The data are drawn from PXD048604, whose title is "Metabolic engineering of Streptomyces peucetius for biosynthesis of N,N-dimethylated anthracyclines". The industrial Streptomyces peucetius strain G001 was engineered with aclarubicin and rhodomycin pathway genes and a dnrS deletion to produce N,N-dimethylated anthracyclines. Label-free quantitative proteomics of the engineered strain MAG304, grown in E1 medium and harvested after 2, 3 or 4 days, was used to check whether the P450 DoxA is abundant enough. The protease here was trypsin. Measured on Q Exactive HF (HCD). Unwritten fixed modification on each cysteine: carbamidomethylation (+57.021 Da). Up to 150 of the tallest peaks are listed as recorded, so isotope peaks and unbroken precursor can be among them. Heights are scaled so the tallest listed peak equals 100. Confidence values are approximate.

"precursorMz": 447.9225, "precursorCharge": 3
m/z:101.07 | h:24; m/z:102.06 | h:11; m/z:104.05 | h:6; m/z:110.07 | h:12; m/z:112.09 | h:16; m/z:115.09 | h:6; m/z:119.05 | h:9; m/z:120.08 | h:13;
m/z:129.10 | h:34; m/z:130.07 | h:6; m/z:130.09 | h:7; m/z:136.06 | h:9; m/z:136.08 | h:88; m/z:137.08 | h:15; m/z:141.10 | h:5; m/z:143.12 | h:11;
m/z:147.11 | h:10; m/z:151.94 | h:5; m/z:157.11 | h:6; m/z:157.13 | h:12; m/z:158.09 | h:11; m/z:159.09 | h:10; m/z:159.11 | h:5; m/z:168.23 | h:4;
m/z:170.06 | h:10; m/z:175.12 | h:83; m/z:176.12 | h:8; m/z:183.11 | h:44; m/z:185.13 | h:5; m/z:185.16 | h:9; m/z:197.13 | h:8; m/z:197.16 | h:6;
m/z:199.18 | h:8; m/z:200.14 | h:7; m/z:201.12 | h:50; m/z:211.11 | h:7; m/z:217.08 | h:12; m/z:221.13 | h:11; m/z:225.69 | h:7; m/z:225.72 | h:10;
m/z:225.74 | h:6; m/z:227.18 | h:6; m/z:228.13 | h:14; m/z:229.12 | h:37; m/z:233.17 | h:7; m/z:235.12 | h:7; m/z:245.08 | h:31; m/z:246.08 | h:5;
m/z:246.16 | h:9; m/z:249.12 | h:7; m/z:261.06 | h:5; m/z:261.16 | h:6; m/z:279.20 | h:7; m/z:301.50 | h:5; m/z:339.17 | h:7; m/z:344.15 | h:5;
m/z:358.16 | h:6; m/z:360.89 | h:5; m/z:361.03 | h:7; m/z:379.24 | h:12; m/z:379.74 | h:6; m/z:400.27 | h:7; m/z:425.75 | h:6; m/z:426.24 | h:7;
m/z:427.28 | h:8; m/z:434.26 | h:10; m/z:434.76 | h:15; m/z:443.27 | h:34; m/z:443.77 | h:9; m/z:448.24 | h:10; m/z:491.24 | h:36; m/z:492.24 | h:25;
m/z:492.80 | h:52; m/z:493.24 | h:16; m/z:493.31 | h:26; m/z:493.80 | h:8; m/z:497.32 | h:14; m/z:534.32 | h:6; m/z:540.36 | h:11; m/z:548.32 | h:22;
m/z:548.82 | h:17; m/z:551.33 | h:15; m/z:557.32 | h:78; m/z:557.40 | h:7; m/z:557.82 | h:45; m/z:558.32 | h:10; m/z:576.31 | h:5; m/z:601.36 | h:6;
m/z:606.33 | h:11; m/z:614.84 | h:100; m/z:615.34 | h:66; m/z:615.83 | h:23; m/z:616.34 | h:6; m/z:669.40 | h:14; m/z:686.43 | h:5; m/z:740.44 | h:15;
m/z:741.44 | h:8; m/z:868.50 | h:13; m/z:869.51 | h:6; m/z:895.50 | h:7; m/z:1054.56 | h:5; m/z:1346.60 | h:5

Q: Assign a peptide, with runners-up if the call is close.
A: LDEVQAEILRR, probability 0.99

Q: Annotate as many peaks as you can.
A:
ion	m/z
imm Q	101.07
imm E	102.06
imm R-NH3	112.09
y1-H2O	157.11
y1-NH3	158.09
y1	175.12
y1 13C	176.12
IL-CO internal	199.18
VQ-CO internal	200.14
a2	201.12
b2-H2O	211.11
DE-CO internal	217.08
IL internal	227.18
VQ internal	228.13
b2	229.12
DE internal	245.08
DE internal 13C	246.08
y4 2+	279.20
DEV internal	344.15
b3	358.16
y6 2+	379.24
y6 2+ 13C	379.74
y3-NH3	427.28
y7-H2O 2+	434.26
y7-NH3 2+	434.76
y7 2+	443.27
y7 2+ 13C	443.77
y8 2+	492.80
y8 2+ 13C	493.31
y4-NH3	540.36
y9-H2O 2+	548.32
y9-H2O 2+ 13C	548.82
y9 2+	557.32
y9 2+ 13C	557.82
y10-NH3 2+	606.33
y10 2+	614.84
y10 2+ 13C	615.34
y10 2+ 13C2	615.83
y5-NH3	669.40
y5	686.43
y6-NH3	740.44
y6-NH3 13C	741.44
y7-NH3	868.50

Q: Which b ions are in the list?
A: b2 and b3.

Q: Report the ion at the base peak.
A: The ion observed at m/z 614.84 is y10 2+. It represents the last 10 residues (DEVQAEILRR), charge 2+.

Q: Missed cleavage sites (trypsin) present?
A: Count: 1. Location: after R10.

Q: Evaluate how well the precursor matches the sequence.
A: The theoretical value, m/z 447.9210, yields a relative error of +3.3 ppm.